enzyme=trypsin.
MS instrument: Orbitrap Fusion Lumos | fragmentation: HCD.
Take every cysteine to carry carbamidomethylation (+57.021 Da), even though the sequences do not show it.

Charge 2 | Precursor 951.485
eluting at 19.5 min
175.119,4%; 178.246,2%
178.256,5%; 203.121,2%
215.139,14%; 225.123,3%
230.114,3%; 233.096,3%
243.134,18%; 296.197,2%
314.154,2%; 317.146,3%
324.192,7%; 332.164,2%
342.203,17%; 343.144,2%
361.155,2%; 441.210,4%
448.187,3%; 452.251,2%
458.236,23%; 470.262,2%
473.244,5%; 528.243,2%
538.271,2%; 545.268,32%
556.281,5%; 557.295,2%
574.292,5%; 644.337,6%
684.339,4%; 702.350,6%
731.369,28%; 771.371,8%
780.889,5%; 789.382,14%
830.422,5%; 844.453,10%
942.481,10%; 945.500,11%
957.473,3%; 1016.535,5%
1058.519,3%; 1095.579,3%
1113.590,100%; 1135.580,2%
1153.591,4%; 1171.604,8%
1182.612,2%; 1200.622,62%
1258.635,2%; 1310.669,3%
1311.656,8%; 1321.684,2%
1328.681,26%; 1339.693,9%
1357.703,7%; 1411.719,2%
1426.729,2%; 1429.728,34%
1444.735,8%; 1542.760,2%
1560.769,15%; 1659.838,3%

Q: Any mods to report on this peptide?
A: Nope.

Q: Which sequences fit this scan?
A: EIVMTQSPATLSVSPGER
Probability: 0.99

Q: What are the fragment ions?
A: y1 at 175.119; y4 at 458.236; y5 at 545.268; y6 at 644.337; y7 at 731.369; y8 at 844.453; y9 at 945.500; y10 at 1016.535; y11 at 1113.590; y11++ at 557.295; y12 at 1200.622; y13 at 1328.681; y14 at 1429.728; y15 at 1560.769; y15++ at 780.889; y16 at 1659.838; y16++ at 830.422; b2 at 243.134; b3 at 342.203; b4 at 473.244; b5 at 574.292; b6 at 702.350; b7 at 789.382; b9 at 957.473; b10 at 1058.519; b11 at 1171.604; b12 at 1258.635; b13 at 1357.703; b14 at 1444.735; y4-NH3 at 441.210; y5-NH3 at 528.243; y11-H2O at 1095.579; y12-H2O at 1182.612; y13-H2O at 1310.669; y13-NH3 at 1311.656; y14-H2O at 1411.719; y15-H2O at 1542.760; b2-H2O at 225.123; b3-H2O at 324.192; b5-H2O at 556.281; b6-H2O at 684.339; b7-H2O at 771.371; b11-H2O at 1153.591; b13-H2O at 1339.693; b14-H2O at 1426.729; a2 at 215.139; precursor-H2O++ at 942.481; internal-TQ at 230.114; internal-MT at 233.096; internal-VMT-H2O at 314.154; internal-TQS at 317.146; internal-VMT at 332.164; internal-MTQ-H2O at 343.144; internal-MTQ at 361.155; internal-MTQS at 448.187; internal-PATLS at 470.262

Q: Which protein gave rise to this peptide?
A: Immunoglobulin kappa variable 3D-15 (IGKV3D-15, A0A087WSY6), residues 21 to 38; number of other genes with the same peptide: 1.

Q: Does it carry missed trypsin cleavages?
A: No missed sites.

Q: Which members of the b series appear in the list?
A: b2, b3, b4, b5, b6, b7, b9, b10, b11, b12, b13 and b14.